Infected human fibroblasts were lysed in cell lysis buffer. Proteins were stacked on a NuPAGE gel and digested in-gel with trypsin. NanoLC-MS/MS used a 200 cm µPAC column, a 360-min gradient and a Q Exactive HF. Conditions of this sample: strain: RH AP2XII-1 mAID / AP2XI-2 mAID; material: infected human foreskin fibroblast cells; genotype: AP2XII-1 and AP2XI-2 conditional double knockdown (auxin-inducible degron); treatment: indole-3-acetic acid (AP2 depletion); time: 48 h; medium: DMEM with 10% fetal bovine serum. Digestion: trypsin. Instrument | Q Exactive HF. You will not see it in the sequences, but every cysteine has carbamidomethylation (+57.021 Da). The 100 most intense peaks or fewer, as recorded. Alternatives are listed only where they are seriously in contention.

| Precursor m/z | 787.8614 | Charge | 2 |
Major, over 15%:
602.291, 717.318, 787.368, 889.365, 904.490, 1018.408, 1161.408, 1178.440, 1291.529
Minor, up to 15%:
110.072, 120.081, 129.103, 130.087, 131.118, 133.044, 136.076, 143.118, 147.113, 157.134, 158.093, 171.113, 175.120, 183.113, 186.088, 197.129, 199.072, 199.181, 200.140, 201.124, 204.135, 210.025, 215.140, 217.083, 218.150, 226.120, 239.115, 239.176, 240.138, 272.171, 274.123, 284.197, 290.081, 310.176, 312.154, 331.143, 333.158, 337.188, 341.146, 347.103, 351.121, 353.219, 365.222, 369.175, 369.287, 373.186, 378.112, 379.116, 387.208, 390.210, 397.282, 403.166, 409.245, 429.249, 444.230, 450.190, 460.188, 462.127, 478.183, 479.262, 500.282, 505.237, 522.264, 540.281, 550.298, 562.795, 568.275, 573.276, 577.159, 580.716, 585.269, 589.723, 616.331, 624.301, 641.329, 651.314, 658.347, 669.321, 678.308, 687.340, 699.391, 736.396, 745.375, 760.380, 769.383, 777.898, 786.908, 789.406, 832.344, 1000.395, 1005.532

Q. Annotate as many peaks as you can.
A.
m/z 133.04: imm. C(cam)
m/z 143.12: a2
m/z 158.09: y1-17
m/z 171.11: b2
m/z 175.12: y1
m/z 274.12: int. IC
m/z 284.20: b3
m/z 290.08: int. CE
m/z 341.15: int. PDQ
m/z 347.10: int. CEG
m/z 369.29: a4
m/z 373.19: y3-17
m/z 387.21: int. LIC
m/z 390.21: y3
m/z 397.28: b4
m/z 403.17: int. ICE
m/z 460.19: int. ICEG
m/z 462.13: int. CEGD
m/z 505.24: y4
m/z 580.72: y10-18^2
m/z 585.27: y5-17
m/z 589.72: y10^2
m/z 602.29: y5
m/z 717.32: y6
m/z 832.34: y7
m/z 889.37: y8
m/z 1000.40: y9-18
m/z 1018.41: y9
m/z 1161.41: y10-17
m/z 1178.44: y10
m/z 1291.53: y11

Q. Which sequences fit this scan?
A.
1) VALICEGDDPDQSR (prob. 99%)

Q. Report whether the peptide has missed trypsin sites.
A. Zero missed sites.

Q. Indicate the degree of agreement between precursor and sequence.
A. From the calculated m/z, 787.8594, an error of +2.5 ppm follows.

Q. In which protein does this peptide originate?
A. Acetyl-coenzyme A synthetase (TGVEG_266640, A0A125YT22, Toxoplasma gondii), residues 150 to 163 (not unique: other genes encoding it, 1).

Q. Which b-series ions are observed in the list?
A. b2, b3 and b4.